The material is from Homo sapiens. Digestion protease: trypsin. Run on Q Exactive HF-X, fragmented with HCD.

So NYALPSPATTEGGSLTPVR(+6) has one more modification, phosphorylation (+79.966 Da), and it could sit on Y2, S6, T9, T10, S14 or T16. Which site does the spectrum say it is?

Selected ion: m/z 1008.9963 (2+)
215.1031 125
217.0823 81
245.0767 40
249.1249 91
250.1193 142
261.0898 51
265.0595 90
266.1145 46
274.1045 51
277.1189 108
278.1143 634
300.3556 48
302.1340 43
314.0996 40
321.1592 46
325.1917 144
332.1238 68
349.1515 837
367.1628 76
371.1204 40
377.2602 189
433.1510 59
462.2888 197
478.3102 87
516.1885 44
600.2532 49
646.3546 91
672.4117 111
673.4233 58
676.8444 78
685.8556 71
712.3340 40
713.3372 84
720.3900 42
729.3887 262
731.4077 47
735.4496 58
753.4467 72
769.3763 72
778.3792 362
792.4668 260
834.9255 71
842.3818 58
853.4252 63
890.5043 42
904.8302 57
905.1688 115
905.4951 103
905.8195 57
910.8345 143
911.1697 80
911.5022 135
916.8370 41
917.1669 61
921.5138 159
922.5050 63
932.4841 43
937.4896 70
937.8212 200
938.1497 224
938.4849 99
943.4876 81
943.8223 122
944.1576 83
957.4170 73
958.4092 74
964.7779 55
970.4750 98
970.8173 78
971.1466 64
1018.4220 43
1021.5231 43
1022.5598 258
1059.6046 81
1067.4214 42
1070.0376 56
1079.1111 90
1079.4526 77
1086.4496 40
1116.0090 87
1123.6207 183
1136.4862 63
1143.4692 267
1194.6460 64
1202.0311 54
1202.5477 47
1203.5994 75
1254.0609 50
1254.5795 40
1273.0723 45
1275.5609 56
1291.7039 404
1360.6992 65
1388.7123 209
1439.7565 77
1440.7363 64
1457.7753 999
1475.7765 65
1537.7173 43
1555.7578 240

What is seen for y13++ at 646.3546, y11+ at 1123.6207 and y13+ at 1291.7039 fits S6 and does not fit T9. For b2+ at 278.1143, b3+ at 349.1515 and y15++ at 778.3792, S6 gives a match and placement on Y2 gives none. S6 accounts for y10+ at 1022.5598, y11+ at 1123.6207 and y13+ at 1291.7039, which T10 cannot do. The site is S6: NYALPS(ph)PATTEGGSLTPVR(+6).

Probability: 0.99
Annotation: {"250.1193": "a2+", "261.0898": "b2-NH3+", "265.0595": "internal-PS(ph)", "278.1143": "b2+", "321.1592": "a3+", "332.1238": "b3-NH3+", "349.1515": "b3+", "377.2602": "y3+", "433.1510": "internal-PS(ph)PA", "478.3102": "y4+", "646.3546": "y13++", "729.3887": "y15-H3PO4++", "735.4496": "y7+", "769.3763": "y15-H2O++", "778.3792": "y15++", "792.4668": "y8+", "834.9255": "y16++", "921.5138": "y9+", "1022.5598": "y10+", "1079.4526": "b10-NH3+", "1123.6207": "y11+", "1194.6460": "y12+", "1291.7039": "y13+", "1457.7753": "y15-H3PO4+", "1555.7578": "y15+"}